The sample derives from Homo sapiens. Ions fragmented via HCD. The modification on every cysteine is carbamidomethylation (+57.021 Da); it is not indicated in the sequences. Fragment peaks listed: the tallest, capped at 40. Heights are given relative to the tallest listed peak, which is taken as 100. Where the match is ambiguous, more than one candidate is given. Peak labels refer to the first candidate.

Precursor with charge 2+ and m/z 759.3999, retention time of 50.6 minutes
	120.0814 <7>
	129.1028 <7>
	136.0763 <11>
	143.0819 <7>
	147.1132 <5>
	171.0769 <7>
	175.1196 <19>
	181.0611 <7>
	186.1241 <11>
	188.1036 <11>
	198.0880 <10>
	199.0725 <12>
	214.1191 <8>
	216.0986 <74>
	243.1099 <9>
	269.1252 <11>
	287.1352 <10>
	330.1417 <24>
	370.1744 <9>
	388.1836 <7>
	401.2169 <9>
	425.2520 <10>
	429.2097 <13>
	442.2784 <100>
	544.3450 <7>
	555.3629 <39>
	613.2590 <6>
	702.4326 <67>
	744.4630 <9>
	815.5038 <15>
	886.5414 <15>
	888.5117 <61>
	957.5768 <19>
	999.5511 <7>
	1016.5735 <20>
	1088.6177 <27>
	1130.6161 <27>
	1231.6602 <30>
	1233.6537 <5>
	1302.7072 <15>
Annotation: 120.0814 [imm(F)] | 175.1196 [y1] | 188.1036 [a2] | 198.0880 [b2-H2O] | 199.0725 [b2-NH3] | 216.0986 [b2] | 243.1099 [int. NQ] | 269.1252 [b3-H2O] | 287.1352 [b3] | 370.1744 [b4-H2O] | 388.1836 [b4] | 425.2520 [y4-NH3] | 442.2784 [y4] | 555.3629 [y5] | 613.2590 [b6-NH3] | 702.4326 [y6] | 888.5117 [y7] | 999.5511 [y8-NH3] | 1016.5735 [y8] | 1130.6161 [y9] | 1231.6602 [y10] | 1302.7072 [y11]
ID: NTATNQWFLPAVR
Conf.: about even, 50%
Other possibilities: NTATNQWFIPAVR [about even, 50%]
The I/L forms fit the peaks equally well.